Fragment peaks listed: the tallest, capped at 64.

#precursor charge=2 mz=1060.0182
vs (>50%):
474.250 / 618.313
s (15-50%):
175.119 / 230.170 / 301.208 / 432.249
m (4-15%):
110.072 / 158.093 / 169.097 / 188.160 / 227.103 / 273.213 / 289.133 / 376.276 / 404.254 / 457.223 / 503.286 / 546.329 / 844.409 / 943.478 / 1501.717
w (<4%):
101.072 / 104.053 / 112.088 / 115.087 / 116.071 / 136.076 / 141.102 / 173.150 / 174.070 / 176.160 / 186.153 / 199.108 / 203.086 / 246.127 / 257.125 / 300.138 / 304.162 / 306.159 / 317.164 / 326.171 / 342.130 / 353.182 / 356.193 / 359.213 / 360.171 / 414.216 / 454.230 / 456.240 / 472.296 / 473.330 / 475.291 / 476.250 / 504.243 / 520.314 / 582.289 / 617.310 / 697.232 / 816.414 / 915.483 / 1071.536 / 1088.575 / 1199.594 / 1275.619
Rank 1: [+229.1629]-AMADPEVQQIMSDPAMR
Probability correct: 99%
Modifications: a TMT 6/10/11-plex tag on the N-terminus | Molecular formula: C85[13C]4H148N23[15N]O29S3 | Calculated mass: 2118.0111 Da | Precursor mass error: +5.1 ppm | Organism: Mus musculus | Order taken from the database: P5-E6, I10-D13, P14-A15
Identified fragments: immonium Q = 101.07, immonium M = 104.05, immonium R-NH3 = 112.09, internal PA-CO = 141.10, y_1-NH3 = 158.09, internal PA = 169.10, y_1 = 175.12, internal PE-CO = 199.11, internal MA = 203.09, internal PE = 227.10, tag ion = 230.17, internal QQ = 257.13, a_1 = 273.21, y_2-NH3 = 289.13, internal PAM = 300.14, b_1 = 301.21, y_2 = 306.16, internal PEV = 326.17, internal DPE = 342.13, internal VQQ = 356.19, y_3-NH3 = 360.17, a_2 = 404.25, b_2 = 432.25, internal PEVQ = 454.23, y_4-H2O = 456.24, y_4-NH3 = 457.22, y_4 = 474.25, a_3 = 475.29, b_3 = 503.29, internal PEVQQ = 582.29, b_4 = 618.31, a_6 = 816.41, b_6 = 844.41, a_7 = 915.48, b_7 = 943.48, b_8 = 1071.54, b_9 = 1199.59, y_11 = 1275.62, y_13 = 1501.72

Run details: Source species: Mus musculus. Recorded for this sample: material: skeletal muscle. Cleaved with trypsin. MS used: Q Exactive HF.